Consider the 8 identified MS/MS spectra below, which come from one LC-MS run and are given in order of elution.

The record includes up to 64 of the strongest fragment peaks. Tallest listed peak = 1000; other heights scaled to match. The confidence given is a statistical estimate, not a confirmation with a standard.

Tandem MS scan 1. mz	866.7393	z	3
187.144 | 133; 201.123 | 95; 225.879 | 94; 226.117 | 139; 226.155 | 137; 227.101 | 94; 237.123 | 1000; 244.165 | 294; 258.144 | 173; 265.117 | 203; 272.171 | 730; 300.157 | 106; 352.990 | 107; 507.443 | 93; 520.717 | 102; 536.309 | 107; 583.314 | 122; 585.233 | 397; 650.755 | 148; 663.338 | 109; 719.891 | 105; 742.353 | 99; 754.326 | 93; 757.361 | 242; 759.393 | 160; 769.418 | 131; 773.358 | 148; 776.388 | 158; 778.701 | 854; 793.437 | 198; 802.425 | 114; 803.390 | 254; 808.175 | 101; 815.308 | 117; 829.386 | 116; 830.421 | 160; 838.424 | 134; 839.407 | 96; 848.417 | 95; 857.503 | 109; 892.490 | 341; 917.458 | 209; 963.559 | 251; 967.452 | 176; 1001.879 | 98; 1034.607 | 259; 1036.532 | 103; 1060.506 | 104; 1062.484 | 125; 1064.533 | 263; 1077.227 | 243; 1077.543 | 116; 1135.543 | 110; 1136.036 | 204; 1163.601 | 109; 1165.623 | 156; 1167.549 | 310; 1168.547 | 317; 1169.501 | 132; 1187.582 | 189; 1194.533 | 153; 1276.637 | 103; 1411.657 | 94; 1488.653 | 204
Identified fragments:
m/z 536.309: y4
m/z 793.437: y6 +KE
m/z 963.559: y8 +AV
m/z 1034.607: y9 +A
m/z 1165.623: y10 +M
m/z 583.314: y10++
m/z 1167.549: y21++
m/z 778.701: y21+++
m/z 265.117: b2 +TY
m/z 967.452: b18++
m/z 258.144: y2-H2O
m/z 1276.637: y11-H2O
m/z 803.390: y14-NH3++
m/z 1135.543: y21-CH4SO++
m/z 237.123: a2
m/z 1136.036: y21-CH4SO++ isotope
Peptide call: TYPGVM(ox)HSSCPQEMAAVKEFLEK
Est. probability: 90%
Other possibilities: none in contention
Modifications: oxidation on M6

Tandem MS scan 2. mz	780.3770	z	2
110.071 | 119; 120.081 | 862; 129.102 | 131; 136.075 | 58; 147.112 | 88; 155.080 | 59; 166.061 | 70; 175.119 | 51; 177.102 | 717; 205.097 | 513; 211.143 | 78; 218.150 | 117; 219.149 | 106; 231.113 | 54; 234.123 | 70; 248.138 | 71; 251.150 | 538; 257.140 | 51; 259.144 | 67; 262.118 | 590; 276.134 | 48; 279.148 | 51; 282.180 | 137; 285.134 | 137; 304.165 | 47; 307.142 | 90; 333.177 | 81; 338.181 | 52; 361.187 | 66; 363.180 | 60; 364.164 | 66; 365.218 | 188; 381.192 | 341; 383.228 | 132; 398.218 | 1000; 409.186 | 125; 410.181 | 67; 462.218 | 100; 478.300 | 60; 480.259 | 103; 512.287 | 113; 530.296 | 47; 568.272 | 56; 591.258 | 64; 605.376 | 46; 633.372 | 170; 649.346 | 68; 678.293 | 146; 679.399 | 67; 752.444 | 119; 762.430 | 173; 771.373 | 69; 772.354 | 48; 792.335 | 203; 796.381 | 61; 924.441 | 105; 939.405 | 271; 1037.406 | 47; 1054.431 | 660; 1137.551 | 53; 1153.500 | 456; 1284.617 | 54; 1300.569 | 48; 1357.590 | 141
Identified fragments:
m/z 175.119: y1 +R
m/z 338.181: y2 +Y
m/z 568.272: y4 +TE
m/z 796.381: y6 +LD
m/z 924.441: y7 +Q
m/z 1137.551: y9 +NV
m/z 1284.617: y10 +F
m/z 276.134: b2 +QF
m/z 248.138: a2
m/z 771.373: prec-H2O++
m/z 120.081: immonium F
m/z 136.075: immonium Y
Peptide call: QFFNVQLDTEYR
Est. probability: 90%
Other possibilities: none in contention
Modifications: none
Looks chimeric with: GFGFVDFNSEEDAK [z=2] - y1 147.112, b2 205.097, y2 218.150, b3 262.118, y3 333.177, b4 409.186, y4 462.218, y5 591.258, y6 678.293, y7 792.335, y8 939.405, y9 1054.431, y10 1153.500, y11 1300.569, y12 1357.590

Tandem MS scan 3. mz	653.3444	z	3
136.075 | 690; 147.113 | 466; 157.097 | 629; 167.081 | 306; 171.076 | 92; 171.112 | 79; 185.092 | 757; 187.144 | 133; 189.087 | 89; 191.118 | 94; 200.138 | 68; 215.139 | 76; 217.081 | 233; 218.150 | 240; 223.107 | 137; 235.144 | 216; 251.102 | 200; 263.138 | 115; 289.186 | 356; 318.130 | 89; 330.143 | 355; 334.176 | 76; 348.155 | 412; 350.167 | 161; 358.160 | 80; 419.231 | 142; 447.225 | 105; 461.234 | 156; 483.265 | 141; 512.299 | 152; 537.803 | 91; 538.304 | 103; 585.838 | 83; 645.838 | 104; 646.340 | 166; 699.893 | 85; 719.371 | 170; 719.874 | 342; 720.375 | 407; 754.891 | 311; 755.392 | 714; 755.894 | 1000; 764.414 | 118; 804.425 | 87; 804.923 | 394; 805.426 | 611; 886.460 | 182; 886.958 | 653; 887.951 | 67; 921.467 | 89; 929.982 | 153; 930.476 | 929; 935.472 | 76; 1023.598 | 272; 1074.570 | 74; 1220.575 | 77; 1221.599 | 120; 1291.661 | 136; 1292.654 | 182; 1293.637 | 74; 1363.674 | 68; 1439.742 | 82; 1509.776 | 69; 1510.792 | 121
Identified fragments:
m/z 483.265: y4
m/z 1023.598: y9
m/z 512.299: y9++
m/z 585.838: y10++ +F
m/z 699.893: y12++ +DL
m/z 764.414: y13++ +E
m/z 217.081: b2 +TD
m/z 318.130: b3 +T
m/z 1510.792: y13-NH3
m/z 755.894: y13-NH3++
m/z 189.087: a2
m/z 358.160: internal LED
m/z 447.225: internal FPTT
Peptide call: TDTLEDLFPTTKIPNPR
Est. probability: 90%
Other possibilities: none in contention
Modifications: none

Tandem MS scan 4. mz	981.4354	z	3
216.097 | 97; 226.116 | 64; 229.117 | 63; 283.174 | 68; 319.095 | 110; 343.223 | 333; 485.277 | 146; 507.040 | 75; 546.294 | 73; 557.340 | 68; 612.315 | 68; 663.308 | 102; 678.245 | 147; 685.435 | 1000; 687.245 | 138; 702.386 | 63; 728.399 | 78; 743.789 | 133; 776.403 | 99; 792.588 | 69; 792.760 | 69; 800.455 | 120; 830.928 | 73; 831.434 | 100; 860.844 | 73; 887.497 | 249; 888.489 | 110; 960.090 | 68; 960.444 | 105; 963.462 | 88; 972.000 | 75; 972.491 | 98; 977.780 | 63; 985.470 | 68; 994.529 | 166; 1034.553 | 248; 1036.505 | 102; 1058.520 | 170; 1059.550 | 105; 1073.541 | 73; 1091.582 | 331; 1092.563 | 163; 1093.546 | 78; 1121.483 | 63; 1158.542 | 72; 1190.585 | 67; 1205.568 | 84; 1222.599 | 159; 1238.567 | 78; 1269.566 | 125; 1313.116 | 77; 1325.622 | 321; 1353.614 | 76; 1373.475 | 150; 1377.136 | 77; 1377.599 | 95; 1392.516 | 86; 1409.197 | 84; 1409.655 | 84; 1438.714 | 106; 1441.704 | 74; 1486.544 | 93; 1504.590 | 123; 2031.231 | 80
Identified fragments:
m/z 685.435: y6
m/z 343.223: y6++
m/z 800.455: y7 +D
m/z 887.497: y8 +S
m/z 1034.553: y9 +F
m/z 1091.582: y10 +G
m/z 546.294: y10++
m/z 1325.622: y12 +CM
m/z 1438.714: y13 +L
m/z 776.403: y14++ +L
m/z 1377.136: y24++
m/z 319.095: b2 +(ac)-M(ox)E
m/z 1504.590: b12
m/z 860.844: b14++ +LC
m/z 687.245: b11-H2O++
m/z 743.789: b12-H2O++
Peptide call: (ac)-M(ox)ESEEEQHMTTLLCMGFSDPATIRK
Est. probability: 85%
Other possibilities: anything else - 15%
Modifications: acetylation on the N-terminus and oxidation on M1

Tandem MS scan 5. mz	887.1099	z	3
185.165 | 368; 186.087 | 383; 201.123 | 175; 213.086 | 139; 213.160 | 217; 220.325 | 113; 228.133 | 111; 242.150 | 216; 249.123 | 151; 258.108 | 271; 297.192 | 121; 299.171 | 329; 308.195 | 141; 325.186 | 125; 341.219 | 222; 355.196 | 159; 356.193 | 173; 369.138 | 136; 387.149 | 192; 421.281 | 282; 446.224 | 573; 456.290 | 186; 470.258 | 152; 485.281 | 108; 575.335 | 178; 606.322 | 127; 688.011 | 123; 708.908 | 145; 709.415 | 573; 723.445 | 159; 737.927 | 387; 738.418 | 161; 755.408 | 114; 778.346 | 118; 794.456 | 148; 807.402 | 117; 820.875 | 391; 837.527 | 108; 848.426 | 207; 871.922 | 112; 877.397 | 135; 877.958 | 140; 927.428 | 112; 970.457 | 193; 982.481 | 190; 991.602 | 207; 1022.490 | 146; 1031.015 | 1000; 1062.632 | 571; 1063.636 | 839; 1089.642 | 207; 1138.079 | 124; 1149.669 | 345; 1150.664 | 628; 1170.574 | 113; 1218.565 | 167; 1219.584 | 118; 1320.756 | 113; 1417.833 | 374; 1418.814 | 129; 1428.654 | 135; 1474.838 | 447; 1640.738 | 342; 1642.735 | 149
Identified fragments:
m/z 755.408: y6
m/z 1218.565: y11
m/z 1640.738: y15
m/z 820.875: y15++
m/z 982.481: y18++ +PLL
m/z 1031.015: y19++ +P
m/z 213.160: b2 +VL
m/z 341.219: b3 +Q
m/z 470.258: b4 +E
m/z 1022.490: y19-NH3++
m/z 185.165: a2
m/z 308.195: internal PPL
m/z 369.138: internal QEE-H2O
m/z 387.149: internal QEE
m/z 421.281: internal PPLL
Peptide call: VLQEEPPLLPGHMGFSGDFQSFVK
Est. probability: 90%
Other possibilities: none in contention
Modifications: none

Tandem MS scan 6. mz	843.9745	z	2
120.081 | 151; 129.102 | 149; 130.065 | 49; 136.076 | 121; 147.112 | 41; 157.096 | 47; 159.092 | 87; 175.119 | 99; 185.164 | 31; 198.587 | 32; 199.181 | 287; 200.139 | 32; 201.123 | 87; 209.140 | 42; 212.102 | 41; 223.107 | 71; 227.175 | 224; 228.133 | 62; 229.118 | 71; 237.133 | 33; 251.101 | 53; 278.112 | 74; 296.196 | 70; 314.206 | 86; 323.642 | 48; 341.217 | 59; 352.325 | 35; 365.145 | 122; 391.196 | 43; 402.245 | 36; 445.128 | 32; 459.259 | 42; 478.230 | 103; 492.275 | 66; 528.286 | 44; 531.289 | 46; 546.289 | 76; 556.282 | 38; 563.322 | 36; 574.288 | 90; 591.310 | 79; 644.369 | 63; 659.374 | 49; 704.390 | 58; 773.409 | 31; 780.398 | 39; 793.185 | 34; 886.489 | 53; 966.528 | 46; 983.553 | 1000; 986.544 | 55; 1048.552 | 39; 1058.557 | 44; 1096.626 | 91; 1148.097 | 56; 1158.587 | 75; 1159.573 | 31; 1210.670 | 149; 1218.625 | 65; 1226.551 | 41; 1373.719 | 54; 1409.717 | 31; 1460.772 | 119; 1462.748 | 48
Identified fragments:
m/z 175.119: y1 +R
m/z 402.245: y3 +NL
m/z 531.289: y4 +E
m/z 644.369: y5 +L
m/z 773.409: y6 +E
m/z 886.489: y7 +L
m/z 983.553: y8 +P
m/z 492.275: y8++
m/z 1096.626: y9 +L
m/z 1210.670: y10 +N
m/z 1373.719: y11 +Y
m/z 1460.772: y12 +S
m/z 227.175: b2 +LL
m/z 314.206: b3 +S
m/z 591.310: b5 +YN
m/z 704.390: b6 +L
m/z 966.528: y8-NH3
m/z 296.196: b3-H2O
m/z 459.259: b4-H2O
m/z 574.288: b5-NH3
m/z 199.181: a2
m/z 200.139: internal NL-CO
m/z 201.123: internal LS
m/z 223.107: internal SY-CO
m/z 228.133: internal NL
m/z 251.101: internal SY
m/z 278.112: internal YN
m/z 365.145: internal SYN
m/z 391.196: internal YNL
m/z 478.230: internal LSYN
m/z 136.076: immonium Y
Peptide call: LLSYNLPLELENLR
Est. probability: 99%
Other possibilities: none in contention
Modifications: none

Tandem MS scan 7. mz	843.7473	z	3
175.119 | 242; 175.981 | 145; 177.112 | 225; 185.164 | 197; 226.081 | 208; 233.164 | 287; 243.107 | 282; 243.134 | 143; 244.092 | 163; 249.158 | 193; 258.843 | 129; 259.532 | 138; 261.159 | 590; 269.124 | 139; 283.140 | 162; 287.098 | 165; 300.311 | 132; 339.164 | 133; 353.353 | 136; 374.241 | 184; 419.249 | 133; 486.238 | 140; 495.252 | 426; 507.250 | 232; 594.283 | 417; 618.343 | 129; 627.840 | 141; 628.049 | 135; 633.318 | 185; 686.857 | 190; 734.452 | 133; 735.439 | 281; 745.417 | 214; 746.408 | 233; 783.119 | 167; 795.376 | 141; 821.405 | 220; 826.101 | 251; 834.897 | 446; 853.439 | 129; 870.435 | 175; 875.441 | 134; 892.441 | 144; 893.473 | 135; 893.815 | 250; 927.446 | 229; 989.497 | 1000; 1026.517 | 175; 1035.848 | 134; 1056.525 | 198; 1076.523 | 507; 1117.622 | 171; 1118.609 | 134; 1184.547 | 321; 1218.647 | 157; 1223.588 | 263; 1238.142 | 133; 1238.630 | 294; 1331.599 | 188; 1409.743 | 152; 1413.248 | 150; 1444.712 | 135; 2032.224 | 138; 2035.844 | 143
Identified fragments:
m/z 175.119: y1 +R
m/z 507.250: y5
m/z 594.283: y6 +S
m/z 821.405: y8 +NL
m/z 892.441: y9 +A
m/z 989.497: y10 +P
m/z 495.252: y10++
m/z 1076.523: y11 +S
m/z 1223.588: y12 +F
m/z 633.318: b5
m/z 746.408: b6 +L
m/z 249.158: a2
m/z 283.140: internal PAN
Peptide call: YLQDLLMESVNFSPANLSSTGSR
Est. probability: 90%
Other possibilities: none in contention
Modifications: none

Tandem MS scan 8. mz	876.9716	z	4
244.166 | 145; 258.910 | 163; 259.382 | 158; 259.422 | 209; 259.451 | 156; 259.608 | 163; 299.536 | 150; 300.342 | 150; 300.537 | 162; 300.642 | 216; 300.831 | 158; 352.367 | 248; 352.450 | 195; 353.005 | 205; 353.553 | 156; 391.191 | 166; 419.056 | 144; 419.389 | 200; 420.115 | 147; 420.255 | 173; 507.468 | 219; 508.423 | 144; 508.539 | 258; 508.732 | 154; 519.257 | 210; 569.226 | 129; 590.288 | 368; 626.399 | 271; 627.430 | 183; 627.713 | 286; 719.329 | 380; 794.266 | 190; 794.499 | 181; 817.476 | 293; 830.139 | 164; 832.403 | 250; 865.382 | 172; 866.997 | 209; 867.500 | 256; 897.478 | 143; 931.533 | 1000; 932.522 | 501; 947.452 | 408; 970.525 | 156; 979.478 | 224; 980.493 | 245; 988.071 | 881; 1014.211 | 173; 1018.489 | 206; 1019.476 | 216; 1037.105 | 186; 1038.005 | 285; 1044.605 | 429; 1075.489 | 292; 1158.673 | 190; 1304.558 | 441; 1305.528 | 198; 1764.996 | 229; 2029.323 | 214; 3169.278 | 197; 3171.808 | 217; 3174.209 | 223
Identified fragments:
m/z 391.191: y3 +SER
m/z 519.257: y4 +Q
m/z 590.288: y5 +A
m/z 719.329: y6 +E
m/z 832.403: y7 +I
m/z 947.452: y8 +D
m/z 1018.489: y9 +A
m/z 1075.489: y10 +G
m/z 1304.558: y12 +DN
m/z 817.476: b17++
m/z 866.997: b18++ +V
m/z 931.533: b19++ +E
m/z 988.071: b20++ +I
m/z 1044.605: b21++ +L
m/z 1158.673: b23++ +LD
m/z 867.500: b18++ isotope
Peptide call: KGFTPLILAATAGHVGVVEILLDNGADIEAQSER
Est. probability: 90%
Other possibilities: none in contention
Modifications: none

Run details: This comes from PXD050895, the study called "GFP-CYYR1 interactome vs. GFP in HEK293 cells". The sample comes from Homo sapiens. The sample: strain: HEK293; material: cell lysate; extract: GFP-Trap affinity pull-down. The peptides come from proteins digested with trypsin. Note that the data were acquired on Q Exactive HF-X with HCD fragmentation.